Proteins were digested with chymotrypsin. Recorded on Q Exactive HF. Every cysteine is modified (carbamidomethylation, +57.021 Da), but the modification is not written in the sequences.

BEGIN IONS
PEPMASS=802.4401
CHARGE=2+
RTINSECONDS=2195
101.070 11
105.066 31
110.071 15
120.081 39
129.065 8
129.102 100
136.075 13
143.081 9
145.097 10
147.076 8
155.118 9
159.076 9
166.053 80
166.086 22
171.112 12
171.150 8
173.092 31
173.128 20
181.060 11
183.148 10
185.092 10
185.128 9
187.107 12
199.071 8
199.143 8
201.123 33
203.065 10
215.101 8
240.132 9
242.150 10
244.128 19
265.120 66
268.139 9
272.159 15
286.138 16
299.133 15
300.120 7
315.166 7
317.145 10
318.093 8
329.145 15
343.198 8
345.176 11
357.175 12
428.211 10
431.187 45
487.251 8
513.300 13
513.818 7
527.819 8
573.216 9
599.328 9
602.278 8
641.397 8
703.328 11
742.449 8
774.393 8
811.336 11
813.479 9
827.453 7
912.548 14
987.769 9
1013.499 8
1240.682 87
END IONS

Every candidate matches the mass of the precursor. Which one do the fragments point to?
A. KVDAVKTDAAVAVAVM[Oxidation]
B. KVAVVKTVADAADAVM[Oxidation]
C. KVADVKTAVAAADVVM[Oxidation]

The peptide is KVADVKTAVAAADVVM[Oxidation] (C). A count of matched b and y ions gives 6 for A, 2 for B and 9 for C.

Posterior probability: 99%
Peak assignments: {"y1": 166.053, "y2": 265.120, "b5": 513.300, "b6": 641.397, "b7": 742.449, "b8": 813.479, "b9": 912.548, "b11++": 527.819, "b13": 1240.682, "y2-CH4SO": 201.123, "AVA internal": 242.150, "TAV internal": 272.159, "VAD internal": 286.138, "AAAD internal": 329.145, "DVK internal": 343.198, "AADV internal": 357.175}